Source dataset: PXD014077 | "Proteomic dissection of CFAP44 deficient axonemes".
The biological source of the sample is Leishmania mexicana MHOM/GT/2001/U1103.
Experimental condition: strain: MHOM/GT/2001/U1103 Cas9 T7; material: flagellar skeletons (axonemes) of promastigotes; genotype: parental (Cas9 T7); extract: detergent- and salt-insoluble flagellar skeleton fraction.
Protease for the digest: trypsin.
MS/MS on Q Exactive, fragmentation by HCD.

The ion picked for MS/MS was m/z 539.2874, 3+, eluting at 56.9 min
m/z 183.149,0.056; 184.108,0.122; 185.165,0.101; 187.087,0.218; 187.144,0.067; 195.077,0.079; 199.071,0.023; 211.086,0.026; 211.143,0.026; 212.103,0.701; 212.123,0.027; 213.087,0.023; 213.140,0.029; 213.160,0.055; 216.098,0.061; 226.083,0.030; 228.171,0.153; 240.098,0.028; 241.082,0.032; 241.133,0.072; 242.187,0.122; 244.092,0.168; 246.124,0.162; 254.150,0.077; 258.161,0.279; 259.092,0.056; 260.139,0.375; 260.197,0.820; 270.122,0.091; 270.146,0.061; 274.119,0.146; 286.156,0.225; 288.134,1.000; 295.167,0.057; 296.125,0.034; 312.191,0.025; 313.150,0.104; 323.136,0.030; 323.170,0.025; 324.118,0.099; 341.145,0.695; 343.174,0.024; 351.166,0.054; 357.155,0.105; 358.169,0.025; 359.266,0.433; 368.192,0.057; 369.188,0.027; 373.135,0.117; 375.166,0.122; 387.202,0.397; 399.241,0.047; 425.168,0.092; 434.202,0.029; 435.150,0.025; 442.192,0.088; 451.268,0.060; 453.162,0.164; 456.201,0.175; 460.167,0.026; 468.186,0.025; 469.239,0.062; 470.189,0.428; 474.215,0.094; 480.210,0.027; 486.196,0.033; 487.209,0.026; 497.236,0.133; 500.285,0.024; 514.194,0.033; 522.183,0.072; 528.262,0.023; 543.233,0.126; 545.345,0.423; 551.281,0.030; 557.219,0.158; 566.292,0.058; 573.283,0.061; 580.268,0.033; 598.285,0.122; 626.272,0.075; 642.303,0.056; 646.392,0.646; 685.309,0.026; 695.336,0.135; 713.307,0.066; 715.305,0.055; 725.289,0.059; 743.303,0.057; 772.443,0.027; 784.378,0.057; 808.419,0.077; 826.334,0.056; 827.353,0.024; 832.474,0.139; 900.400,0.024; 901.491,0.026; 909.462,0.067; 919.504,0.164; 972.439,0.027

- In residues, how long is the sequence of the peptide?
  The peptide has 13 residues.

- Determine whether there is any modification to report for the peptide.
  No.

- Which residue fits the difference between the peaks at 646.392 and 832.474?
  The gap amounts to 186.082; the matching residue is tryptophan (W) at residue mass 186.079.

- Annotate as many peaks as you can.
  260.197 y2; 341.145 int. PNE; 646.392 y5; 359.266 y3; 470.189 int. PNEE; 545.345 y4; 387.202 int. TWV; 456.201 int. WTW-H2O; 919.504 y7; 557.219 int. PNEES; 228.171 b2; 832.474 y6; 242.187 y2-H2O; 375.166 int. SWT; 373.135 int. NEE; 357.155 int. SWT-H2O; 474.215 int. WTW; 469.239 int. KPNE; 573.283 int. WTWV; 743.303 int. PNEESW; 784.378 b7; 399.241 int. WVL; 551.281 b5-NH3; 323.136 int. PNE-H2O; 901.491 y7-H2O; 211.143 b2-NH3; 460.167 int. NEES; 500.285 int. TWVL

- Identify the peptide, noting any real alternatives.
  VKPNEESWTWVLK
Reliability: 99%

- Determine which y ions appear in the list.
  y2, y3, y4, y5, y6 and y7.

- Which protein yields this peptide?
  Ribonucleoprotein p18, mitochondrial,putative (LMXM_15_0275, E9AQ29), residues 112 to 124.

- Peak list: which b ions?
  b2 and b7.

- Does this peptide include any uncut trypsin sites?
  Missed sites: 0.